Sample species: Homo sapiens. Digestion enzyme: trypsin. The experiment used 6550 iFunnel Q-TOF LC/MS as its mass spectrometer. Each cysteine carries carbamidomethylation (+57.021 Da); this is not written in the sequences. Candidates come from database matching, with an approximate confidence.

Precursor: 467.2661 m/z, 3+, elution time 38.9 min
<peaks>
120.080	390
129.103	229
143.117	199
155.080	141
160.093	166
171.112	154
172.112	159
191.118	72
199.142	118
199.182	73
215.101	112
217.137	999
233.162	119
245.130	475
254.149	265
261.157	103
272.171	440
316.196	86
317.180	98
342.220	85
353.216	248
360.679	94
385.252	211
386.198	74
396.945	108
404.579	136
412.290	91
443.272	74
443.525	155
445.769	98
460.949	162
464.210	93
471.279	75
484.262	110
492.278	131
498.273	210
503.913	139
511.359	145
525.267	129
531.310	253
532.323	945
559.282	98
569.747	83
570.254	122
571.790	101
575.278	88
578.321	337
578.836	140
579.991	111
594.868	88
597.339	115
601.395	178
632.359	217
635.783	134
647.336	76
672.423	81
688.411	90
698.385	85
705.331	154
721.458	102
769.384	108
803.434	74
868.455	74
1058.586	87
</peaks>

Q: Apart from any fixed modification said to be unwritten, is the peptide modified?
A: No, none to report.

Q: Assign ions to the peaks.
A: a2 at 217.137, y4 at 532.323, b2 at 245.130, y2 at 272.171, immonium F at 120.080, y11²⁺ at 578.321, int PGV at 254.149, int PGVV at 353.216, y3 at 385.252, b5 at 498.273, int PG at 155.080, y9-H2O²⁺ at 492.278, int FL-CO at 233.162, int VV at 199.142, b6 at 597.339, int VD at 215.101, b8 at 769.384, int FL at 261.157, y6 at 688.411, y10 at 1058.586, y5²⁺ at 316.196, b9 at 868.455, y7 at 803.434

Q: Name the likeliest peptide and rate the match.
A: MIPGVVDGVFLPR
Reliability: 90%
Close rivals: n/a

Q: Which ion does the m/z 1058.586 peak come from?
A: Peak at m/z 1058.586, assigned y10: the last 10 residues (GVVDGVFLPR), charge 1+.

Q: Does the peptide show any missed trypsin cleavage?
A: No missed sites.

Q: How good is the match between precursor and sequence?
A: The mass error is +5.1 ppm, as the calculated m/z is 467.2637.